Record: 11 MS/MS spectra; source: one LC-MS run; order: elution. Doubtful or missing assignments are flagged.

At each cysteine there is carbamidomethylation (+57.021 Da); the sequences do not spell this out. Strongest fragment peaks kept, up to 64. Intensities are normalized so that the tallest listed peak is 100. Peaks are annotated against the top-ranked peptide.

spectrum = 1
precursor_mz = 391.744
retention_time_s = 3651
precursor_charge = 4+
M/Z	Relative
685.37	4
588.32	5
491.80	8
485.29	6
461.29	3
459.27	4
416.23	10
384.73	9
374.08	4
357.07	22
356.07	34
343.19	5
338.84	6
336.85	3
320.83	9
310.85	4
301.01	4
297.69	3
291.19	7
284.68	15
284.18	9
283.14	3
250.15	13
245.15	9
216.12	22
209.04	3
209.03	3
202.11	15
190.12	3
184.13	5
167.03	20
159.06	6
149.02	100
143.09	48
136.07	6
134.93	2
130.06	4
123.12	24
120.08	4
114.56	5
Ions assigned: {"250.15": "y5²⁺"}
Hits:
1) IVSALLGGGLLAGGLPR, very low

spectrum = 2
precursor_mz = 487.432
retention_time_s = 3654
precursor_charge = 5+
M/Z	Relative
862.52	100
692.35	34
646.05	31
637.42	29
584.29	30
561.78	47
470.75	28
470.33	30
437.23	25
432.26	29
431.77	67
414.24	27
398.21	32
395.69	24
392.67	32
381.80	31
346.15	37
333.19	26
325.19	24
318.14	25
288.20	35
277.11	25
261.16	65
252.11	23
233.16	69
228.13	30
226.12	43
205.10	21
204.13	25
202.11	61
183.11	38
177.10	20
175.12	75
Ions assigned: nothing assigned
Hits: none found

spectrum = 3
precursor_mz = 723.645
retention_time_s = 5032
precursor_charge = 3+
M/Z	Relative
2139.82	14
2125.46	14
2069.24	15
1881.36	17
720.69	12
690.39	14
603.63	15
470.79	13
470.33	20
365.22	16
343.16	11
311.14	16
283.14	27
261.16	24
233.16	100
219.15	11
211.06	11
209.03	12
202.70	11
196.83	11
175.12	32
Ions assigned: nothing assigned
Hits: no confident match

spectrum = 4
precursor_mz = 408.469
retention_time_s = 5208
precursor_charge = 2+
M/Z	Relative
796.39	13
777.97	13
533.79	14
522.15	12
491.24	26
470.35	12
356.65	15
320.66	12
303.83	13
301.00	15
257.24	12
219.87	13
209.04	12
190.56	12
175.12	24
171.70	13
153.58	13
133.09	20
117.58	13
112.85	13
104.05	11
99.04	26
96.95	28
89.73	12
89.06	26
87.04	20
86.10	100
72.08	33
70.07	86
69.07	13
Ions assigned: nothing assigned
Hits: none found

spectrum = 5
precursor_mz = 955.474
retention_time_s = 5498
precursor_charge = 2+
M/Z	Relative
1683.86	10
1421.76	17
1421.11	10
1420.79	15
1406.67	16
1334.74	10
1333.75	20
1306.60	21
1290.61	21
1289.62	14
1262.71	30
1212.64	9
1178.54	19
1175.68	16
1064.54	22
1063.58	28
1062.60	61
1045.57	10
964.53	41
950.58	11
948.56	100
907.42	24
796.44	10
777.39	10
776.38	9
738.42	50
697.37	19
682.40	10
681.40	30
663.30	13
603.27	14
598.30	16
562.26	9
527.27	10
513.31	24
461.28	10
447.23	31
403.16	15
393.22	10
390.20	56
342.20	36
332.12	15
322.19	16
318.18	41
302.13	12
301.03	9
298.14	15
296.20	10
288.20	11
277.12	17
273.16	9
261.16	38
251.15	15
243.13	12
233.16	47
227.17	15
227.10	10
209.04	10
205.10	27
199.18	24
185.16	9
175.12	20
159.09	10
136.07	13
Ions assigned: nothing assigned
Hits: unidentified
A peptide near this m/z would explain some peaks: LIDFSASINPLGPAPGALR (2+), giving y1 175.12, b2 227.17, y2 288.20, b3 342.20, y5 513.31, y7 681.40, y8 738.42, y10 948.56, y11 1062.60, y13 1262.71, y14 1333.75, y15 1420.79

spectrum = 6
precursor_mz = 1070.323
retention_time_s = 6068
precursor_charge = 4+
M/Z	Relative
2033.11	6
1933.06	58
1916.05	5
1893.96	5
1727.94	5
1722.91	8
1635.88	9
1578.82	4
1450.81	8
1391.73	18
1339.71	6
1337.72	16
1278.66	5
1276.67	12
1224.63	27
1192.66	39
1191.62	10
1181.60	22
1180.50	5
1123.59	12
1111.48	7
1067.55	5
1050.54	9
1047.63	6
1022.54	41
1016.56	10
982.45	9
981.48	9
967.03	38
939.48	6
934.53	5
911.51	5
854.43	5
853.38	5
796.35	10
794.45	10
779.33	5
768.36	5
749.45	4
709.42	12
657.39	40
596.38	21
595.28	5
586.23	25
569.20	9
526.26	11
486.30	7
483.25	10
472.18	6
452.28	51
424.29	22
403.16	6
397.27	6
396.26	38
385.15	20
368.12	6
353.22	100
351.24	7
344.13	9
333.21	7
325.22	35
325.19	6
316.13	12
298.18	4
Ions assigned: nothing assigned
Hits: no reliable match

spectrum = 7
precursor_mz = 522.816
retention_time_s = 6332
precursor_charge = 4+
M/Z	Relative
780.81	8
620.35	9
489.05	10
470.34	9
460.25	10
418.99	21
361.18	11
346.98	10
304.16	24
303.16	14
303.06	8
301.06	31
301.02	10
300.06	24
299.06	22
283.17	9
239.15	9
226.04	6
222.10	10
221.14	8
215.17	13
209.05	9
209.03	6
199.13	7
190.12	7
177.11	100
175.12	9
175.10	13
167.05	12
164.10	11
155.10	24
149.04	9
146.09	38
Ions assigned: nothing assigned
Hits: unassigned

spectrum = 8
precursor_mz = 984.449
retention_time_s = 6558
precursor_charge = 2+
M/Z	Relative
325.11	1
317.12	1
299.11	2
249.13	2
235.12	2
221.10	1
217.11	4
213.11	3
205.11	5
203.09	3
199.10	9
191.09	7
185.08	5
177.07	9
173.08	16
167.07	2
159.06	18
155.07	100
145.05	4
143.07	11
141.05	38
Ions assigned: nothing assigned
Hits: none found

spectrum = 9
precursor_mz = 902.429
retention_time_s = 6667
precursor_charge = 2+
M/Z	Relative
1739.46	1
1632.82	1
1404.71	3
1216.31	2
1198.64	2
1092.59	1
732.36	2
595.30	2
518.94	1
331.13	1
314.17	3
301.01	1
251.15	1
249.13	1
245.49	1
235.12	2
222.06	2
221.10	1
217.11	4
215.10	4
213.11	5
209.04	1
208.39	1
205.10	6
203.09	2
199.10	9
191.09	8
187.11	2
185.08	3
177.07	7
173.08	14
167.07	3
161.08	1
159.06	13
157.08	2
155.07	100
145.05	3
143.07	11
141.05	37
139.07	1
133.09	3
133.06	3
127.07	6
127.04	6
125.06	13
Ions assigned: nothing assigned
Hits: no confident match

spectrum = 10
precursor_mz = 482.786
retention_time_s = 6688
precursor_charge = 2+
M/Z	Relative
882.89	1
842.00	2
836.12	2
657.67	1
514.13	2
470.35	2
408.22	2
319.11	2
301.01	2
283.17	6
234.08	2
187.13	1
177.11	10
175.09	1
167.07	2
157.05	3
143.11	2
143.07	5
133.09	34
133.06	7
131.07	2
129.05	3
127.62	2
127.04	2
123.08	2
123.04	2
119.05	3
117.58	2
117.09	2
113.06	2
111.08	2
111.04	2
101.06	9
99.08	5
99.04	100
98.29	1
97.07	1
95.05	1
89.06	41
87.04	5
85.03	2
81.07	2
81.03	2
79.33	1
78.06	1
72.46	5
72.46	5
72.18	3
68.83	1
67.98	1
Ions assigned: nothing assigned
Hits: no peptide assigned

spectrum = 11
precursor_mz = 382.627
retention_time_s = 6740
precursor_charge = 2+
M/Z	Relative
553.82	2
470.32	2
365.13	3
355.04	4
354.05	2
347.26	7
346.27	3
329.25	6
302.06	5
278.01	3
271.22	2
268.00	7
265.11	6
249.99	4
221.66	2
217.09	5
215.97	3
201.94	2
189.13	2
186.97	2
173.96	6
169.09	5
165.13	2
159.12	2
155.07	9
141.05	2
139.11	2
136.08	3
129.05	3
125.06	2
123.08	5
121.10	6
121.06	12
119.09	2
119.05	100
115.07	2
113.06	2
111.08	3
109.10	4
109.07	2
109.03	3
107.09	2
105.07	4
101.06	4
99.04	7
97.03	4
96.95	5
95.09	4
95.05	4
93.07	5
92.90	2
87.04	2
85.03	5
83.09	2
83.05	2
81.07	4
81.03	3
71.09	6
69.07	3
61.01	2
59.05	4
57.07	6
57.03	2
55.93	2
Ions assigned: nothing assigned
Hits: no confident match

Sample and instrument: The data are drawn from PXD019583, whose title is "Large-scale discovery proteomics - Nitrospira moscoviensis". The sample derives from Nitrospira moscoviensis. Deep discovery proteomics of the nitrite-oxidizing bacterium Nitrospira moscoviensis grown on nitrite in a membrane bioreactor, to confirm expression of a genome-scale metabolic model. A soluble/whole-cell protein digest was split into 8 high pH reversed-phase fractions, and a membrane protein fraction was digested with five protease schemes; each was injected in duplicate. Recorded for this sample: run type: fraction series; strain: M-1; genome: NZ_CP011801.1; material: cells; medium: NOB mineral salts medium with nitrite; setting: membrane bioreactor, steady state; extract: soluble protein fraction, high pH reversed-phase fractionated; fraction: high pH fraction 8. The peptides come from proteins digested with trypsin. Instrument of acquisition: Q Exactive.